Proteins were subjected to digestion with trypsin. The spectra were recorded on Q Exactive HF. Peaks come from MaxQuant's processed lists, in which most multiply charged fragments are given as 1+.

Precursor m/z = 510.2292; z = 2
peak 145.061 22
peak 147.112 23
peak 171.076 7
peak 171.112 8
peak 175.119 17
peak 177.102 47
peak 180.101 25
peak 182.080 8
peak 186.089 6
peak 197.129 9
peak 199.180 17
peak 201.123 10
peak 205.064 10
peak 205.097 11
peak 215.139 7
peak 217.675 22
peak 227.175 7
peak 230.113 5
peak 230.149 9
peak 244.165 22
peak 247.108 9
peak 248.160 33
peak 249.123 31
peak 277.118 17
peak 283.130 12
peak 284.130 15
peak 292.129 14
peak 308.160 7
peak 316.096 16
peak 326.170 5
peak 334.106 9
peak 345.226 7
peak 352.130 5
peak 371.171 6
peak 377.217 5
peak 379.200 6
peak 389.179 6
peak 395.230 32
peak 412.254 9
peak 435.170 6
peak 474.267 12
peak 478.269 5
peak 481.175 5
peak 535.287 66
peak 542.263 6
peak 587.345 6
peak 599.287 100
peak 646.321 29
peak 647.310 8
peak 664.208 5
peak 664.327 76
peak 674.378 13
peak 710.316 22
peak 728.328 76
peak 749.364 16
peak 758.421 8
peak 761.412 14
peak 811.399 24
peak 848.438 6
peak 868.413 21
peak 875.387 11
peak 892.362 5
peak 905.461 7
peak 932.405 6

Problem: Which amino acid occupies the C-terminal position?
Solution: K, that is, lysine.

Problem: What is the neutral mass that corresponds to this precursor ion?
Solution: 1018.444 Da, i.e. (m/z − 1.00728) × 2.

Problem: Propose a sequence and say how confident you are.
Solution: SGFEGM[+15.9949]FTK
Confidence in the match: 99%

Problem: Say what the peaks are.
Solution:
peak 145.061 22 b2
peak 147.112 23 y1
peak 171.076 7 unknown
peak 171.112 8 unknown
peak 175.119 17 unknown
peak 177.102 47 unknown
peak 180.101 25 unknown
peak 182.080 8 unknown
peak 186.089 6 unknown
peak 197.129 9 unknown
peak 199.180 17 unknown
peak 201.123 10 unknown
peak 205.064 10 unknown
peak 205.097 11 unknown
peak 215.139 7 unknown
peak 217.675 22 unknown
peak 227.175 7 unknown
peak 230.113 5 unknown
peak 230.149 9 y2-H2O
peak 244.165 22 unknown
peak 247.108 9 unknown
peak 248.160 33 y2
peak 249.123 31 unknown
peak 277.118 17 unknown
peak 283.130 12 unknown
peak 284.130 15 unknown
peak 292.129 14 b3
peak 308.160 7 unknown
peak 316.096 16 int EGM[+15.9949]-H2O
peak 326.170 5 unknown
peak 334.106 9 int EGM[+15.9949]
peak 345.226 7 unknown
peak 352.130 5 int GM[+15.9949]F
peak 371.171 6 unknown
peak 377.217 5 y3-H2O
peak 379.200 6 unknown
peak 389.179 6 unknown
peak 395.230 32 y3
peak 412.254 9 unknown
peak 435.170 6 unknown
peak 474.267 12 unknown
peak 478.269 5 y4-CH4SO
peak 481.175 5 int FEGM[+15.9949]
peak 535.287 66 y5-CH4SO
peak 542.263 6 y4
peak 587.345 6 unknown
peak 599.287 100 y5
peak 646.321 29 unknown
peak 647.310 8 unknown
peak 664.208 5 unknown
peak 664.327 76 y6-CH4SO
peak 674.378 13 unknown
peak 710.316 22 y6-H2O
peak 728.328 76 y6
peak 749.364 16 unknown
peak 758.421 8 unknown
peak 761.412 14 unknown
peak 811.399 24 y7-CH4SO
peak 848.438 6 unknown
peak 868.413 21 y8-CH4SO
peak 875.387 11 y7
peak 892.362 5 unknown
peak 905.461 7 unknown
peak 932.405 6 unknown

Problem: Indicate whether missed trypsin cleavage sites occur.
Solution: None were missed.

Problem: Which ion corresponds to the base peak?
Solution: m/z 599.287, ion y5, the last 5 residues (GMFTK), charge 1+.